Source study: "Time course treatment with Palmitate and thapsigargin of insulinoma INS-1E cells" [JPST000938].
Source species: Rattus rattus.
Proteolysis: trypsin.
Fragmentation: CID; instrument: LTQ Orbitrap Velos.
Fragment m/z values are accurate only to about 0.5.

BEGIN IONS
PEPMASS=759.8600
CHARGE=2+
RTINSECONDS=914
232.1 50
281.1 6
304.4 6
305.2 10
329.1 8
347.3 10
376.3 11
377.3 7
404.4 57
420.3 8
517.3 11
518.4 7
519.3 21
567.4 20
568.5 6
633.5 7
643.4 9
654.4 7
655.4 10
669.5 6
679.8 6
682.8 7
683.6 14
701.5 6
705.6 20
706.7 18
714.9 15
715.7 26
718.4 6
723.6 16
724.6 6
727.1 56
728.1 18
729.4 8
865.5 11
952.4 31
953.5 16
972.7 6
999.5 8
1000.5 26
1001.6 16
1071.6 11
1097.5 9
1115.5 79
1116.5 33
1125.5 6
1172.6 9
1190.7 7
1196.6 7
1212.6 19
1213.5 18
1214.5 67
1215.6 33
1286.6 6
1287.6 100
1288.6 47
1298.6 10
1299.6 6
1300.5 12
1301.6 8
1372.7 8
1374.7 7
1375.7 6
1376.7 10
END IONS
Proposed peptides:
1) [iTRAQ8plex]-VYSC[Carbamidomethyl]GEATN[Deamidated]GR (prob. 99%)
Modified residues: an iTRAQ 8-plex tag on the N-terminus, carbamidomethylation on C4 and deamidation on N9
Molecular formula: C55[13C]7H99N18[15N]O23S
Precursor mass error: -2.1 ppm
Bond coverage: 7 of 10
Protein match: E3 ubiquitin-protein ligase HERC2 (Herc2, A0A0G2JUC9)
Protein positions: 3014-3024
Neutral mass: 1517.705 Da
What each peak is: 232.1 is y2+, 347.3 is y3+, 376.3 is a1+, 404.4 is b1+, 519.3 is y5+, 567.4 is b2+, 568.5 is b2+ isotope, 654.4 is b3+, 865.5 is y8+, 952.4 is y9+, 953.5 is y9+ isotope, 1000.5 is b6+, 1001.6 is b6+ isotope, 1071.6 is b7+, 1097.5 is y10-H2O+, 1115.5 is y10+, 1116.5 is y10+ isotope, 1172.6 is b8+, 1287.6 is b9+, 1288.6 is b9+ isotope